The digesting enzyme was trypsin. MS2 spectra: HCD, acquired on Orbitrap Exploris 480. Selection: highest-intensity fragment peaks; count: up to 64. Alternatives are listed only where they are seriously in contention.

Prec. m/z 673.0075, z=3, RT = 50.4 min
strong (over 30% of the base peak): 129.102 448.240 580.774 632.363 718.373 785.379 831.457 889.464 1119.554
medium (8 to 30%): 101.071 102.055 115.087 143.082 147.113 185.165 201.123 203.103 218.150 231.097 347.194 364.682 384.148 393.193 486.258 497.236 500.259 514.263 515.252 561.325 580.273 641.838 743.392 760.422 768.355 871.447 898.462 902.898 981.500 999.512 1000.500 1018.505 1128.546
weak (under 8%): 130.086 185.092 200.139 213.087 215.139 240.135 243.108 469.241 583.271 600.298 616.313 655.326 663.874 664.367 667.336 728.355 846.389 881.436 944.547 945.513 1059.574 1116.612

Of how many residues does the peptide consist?
The peptide has 18 residues.

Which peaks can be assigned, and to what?
y1 at 147.113, y2 at 218.150, y3 at 347.194, y4 at 448.240, y5 at 561.325, y6 at 632.363, y7 at 760.422, y8 at 889.464, y9 at 1018.505, y10 at 1119.554, b4 at 486.258, b5 at 600.298, b6 at 728.355, b6 2+ at 364.682, b7 at 785.379, b7 2+ at 393.193, b8 at 898.462, b9 at 999.512, b9 2+ at 500.259, b10 at 1128.546, y1-H2O at 129.102, y1-NH3 at 130.086, y2-H2O at 200.139, y2-NH3 at 201.123, y7-NH3 at 743.392, y8-H2O at 871.447, y9-H2O at 1000.500, b2-H2O at 240.135, b3-H2O 2+ at 185.092, b5-NH3 at 583.271, b7-NH3 at 768.355, b8-NH3 at 881.436, b9-H2O at 981.500, precursor-NH3 3+ at 667.336, internal TE-CO at 203.103, internal TE-H2O at 213.087, internal LT at 215.139, internal TE at 231.097, internal NQ at 243.108, Q immonium at 101.071, E immonium at 102.055

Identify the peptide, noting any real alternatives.
KEEVNQGLTEEQALTEAK
ID confidence: almost certain

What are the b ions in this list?
b4, b5, b6, b7, b8, b9 and b10.

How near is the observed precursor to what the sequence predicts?
The error is -0.2 ppm, given a calculated m/z of 673.0077.

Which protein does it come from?
Glutamate synthase [NADPH] small chain (gltD, A0A6N2WMY6, Bacteroides intestinalis), residues 329 to 346 (shared; other genes: 7).

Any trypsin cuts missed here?
1 altogether: after K1.